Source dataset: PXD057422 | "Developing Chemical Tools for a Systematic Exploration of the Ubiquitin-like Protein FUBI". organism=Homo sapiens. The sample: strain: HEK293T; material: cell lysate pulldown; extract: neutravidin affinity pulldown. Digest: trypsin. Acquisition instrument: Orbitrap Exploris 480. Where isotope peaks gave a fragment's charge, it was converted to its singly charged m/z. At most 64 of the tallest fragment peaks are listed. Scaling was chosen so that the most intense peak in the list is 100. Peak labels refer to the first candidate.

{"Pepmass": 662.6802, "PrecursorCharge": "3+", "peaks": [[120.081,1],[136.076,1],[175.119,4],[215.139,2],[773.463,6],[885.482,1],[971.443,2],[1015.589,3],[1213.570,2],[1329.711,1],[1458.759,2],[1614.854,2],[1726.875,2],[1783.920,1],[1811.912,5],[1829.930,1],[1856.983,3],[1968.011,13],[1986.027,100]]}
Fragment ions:
175.119,y1
773.463,y6
1015.589,y8
1329.711,y11
1458.759,y12
1614.854,y13
1856.983,y15
971.443,b8
1213.570,b10
1811.912,b15
885.482,y7-NH3
1726.875,y14-NH3
215.139,a2
1783.920,a15
1986.027,prec
Candidate: Q(deam)LERENAELESRILER (confidence 90%)
Modifications: deamidation on Q1 | Monoisotopic mass: 1985.0178 Da | Intensity explained: 89% | Bond coverage: 7 of 15 | Precursor neutral mass: 1985.019 Da